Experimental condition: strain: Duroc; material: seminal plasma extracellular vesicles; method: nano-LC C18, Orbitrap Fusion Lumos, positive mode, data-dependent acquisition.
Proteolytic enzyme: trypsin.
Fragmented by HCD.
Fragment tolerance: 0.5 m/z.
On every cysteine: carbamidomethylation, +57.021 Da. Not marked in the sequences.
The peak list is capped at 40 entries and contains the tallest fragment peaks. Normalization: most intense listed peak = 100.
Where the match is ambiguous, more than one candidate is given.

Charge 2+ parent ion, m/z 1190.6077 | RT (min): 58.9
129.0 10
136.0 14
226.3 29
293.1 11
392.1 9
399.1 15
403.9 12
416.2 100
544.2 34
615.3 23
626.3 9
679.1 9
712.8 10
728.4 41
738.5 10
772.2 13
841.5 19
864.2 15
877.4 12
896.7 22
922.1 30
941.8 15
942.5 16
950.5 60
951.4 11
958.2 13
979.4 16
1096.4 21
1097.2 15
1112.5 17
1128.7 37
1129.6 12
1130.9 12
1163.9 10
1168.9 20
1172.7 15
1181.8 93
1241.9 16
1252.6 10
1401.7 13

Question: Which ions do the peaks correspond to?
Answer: 416.2 y4, 544.2 y5 +K, 615.3 y6 +A, 728.4 y7 +L, 841.5 y8 +I, 942.5 y9 +T, 1128.7 y10 +W, 1241.9 y11 +I, 1401.7 y12 +C, 922.1 y16 2+, 950.5 y17 2+ +G, 979.4 b9, 1252.6 b11 +CI, 399.1 y4-NH3, 1181.8 precursor-H2O 2+, 136.0 immonium Y, 1129.6 y10 M+1

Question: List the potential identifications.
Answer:
  STYEGPKTDCIWTILAKPGSR: 99%

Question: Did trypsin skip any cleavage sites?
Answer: 1: after K7.